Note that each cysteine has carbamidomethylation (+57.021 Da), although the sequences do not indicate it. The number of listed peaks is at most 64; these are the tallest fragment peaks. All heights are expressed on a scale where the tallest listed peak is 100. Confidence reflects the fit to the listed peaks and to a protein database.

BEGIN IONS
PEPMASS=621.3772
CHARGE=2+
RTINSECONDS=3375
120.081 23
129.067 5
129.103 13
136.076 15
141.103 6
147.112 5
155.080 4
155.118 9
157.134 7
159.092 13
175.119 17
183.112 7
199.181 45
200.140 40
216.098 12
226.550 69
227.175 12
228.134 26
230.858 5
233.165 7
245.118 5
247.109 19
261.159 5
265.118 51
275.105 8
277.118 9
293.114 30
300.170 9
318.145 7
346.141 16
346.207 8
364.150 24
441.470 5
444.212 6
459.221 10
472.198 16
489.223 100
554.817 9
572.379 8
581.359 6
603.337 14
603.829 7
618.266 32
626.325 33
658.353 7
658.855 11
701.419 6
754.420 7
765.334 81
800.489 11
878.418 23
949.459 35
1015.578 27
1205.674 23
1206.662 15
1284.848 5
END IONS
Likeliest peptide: LISQVELIAQK (0.90)
PTMs: none | Bond coverage: 6 of 10 | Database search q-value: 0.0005
Marked peaks: 129.103 y1-H2O, 147.112 y1, 199.181 a2, 227.175 b2, 346.207 y3, 572.379 y5, 701.419 y6, 800.489 y7, 1015.578 y9
Likely interfering peptide: EYALFEPGCR (2+, m/z 621.28): 175.119 y1, 293.114 b2, 364.150 b3, 489.223 y4, 618.266 y5, 765.334 y6, 878.418 y7, 949.459 y8

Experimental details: Organism(s): Fomitopsis pinicola. Proteolytic enzyme: trypsin. Spectra from Orbitrap Exploris 480.